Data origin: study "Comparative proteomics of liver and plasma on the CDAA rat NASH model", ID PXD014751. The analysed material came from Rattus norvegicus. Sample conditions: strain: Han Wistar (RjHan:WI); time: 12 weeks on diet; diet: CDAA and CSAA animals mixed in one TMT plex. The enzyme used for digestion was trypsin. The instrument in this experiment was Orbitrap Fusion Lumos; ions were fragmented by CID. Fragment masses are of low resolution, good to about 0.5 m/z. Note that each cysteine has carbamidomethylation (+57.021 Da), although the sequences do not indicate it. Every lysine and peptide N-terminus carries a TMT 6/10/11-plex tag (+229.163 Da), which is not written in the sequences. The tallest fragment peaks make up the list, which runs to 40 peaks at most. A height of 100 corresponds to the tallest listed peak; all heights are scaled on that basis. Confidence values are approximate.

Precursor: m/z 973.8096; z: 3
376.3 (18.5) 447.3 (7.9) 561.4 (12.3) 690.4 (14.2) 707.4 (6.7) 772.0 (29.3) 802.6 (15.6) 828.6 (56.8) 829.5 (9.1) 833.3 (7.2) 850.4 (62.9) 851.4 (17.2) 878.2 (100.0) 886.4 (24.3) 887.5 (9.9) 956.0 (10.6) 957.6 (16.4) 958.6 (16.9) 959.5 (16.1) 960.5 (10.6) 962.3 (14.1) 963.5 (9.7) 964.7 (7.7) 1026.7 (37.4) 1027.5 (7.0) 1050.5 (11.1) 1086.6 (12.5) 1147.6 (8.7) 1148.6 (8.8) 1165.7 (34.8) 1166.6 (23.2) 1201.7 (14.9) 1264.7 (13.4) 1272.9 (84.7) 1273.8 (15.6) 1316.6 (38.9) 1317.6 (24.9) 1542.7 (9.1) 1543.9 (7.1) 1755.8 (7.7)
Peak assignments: y1 376.3; y2 447.3; y3 561.4; y4 690.4; b11^2+ 707.4; b12^2+ 772.0; y12^2+ 802.6; b13^2+ 828.6; y5-NH3 833.3; y5 850.4; y5 M+1 851.4; b14^2+ 878.2; b6 886.4; b6 M+1 887.5; b7 957.6; b17-H2O^2+ 1026.7; y7 1050.5; b8 1086.6; y8-H2O 1147.6; y8-NH3 1148.6; y8 1165.7; y8 M+1 1166.6; b9 1201.7; y9 1264.7; b21^2+ 1272.9; b10 1316.6; b10 M+1 1317.6; b12 1542.7; b12 M+1 1543.9
Candidates, best first:
1) VDLDDVAEDDPELVDSICENAK [near certain]
Mods: only the fixed ones; Formula: C117[13C]8H201N27[15N]2O48S; Precursor mass error: -1.3 ppm; Share of listed intensity explained: 85%; Backbone bonds with an ion: 15 of 21; Source protein: DNA replication licensing factor MCM7 (Mcm7, A6KSS8); Protein positions: 50-71; Taxon: Rattus norvegicus; Observed mass: 2918.407 Da; Residues the ladder does not order: V1-V6, S16-I17